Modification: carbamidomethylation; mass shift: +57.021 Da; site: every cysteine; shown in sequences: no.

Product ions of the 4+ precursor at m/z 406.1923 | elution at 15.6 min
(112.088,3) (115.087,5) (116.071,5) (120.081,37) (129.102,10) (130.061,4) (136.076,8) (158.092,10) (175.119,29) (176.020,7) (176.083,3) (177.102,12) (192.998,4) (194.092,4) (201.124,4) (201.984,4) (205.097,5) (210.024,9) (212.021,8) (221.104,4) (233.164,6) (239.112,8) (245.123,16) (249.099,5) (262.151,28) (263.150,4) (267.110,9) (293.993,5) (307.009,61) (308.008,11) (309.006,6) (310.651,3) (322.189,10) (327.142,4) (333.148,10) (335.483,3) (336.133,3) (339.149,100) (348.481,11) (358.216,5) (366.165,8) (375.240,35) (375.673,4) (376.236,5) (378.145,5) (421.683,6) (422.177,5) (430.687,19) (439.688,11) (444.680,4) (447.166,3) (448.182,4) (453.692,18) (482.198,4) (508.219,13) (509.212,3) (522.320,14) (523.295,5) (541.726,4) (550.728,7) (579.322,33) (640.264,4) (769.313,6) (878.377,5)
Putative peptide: HEERQD(-h2o)EHGFISR [30%] / HEE(-h2o)RQDEHGFISR [30%] / HEERQDE(-h2o)HGFISR [15%] / HE(-h2o)ERQDEHGFISR [15%]
Localization is not certain.
Organism: Mus musculus
Peak labels, assuming the first: 112.088 (immonium R-17), 120.081 (immonium F), 158.092 (y1-17), 175.119 (y1), 239.112 (a2), 245.123 (y2-17), 249.099 (b2-18), 262.151 (y2), 267.110 (b2), 348.481 (b8(3+)), 375.240 (y3), 378.145 (b3-18), 444.680 (b7-18(2+)), 453.692 (b7(2+)), 541.726 (b9-18(2+)), 550.728 (b9(2+)), 579.322 (y5)

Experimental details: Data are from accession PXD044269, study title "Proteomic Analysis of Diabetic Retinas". Species sampled: Mus musculus. The study asks how diabetes changes the retinal proteome and O-glycoproteome in mice. Retinas from streptozotocin-induced diabetic and vehicle-treated control mice were taken 12 weeks after injection and analysed by global GeLC-MS/MS proteomics, with a separate O-glycan enriched workflow. The sample: strain: C57BL/6J; material: retina; extract: global proteome (no glycan enrichment). The digest was prepared with trypsin. Instrument = LTQ Orbitrap Velos; fragmentation = HCD.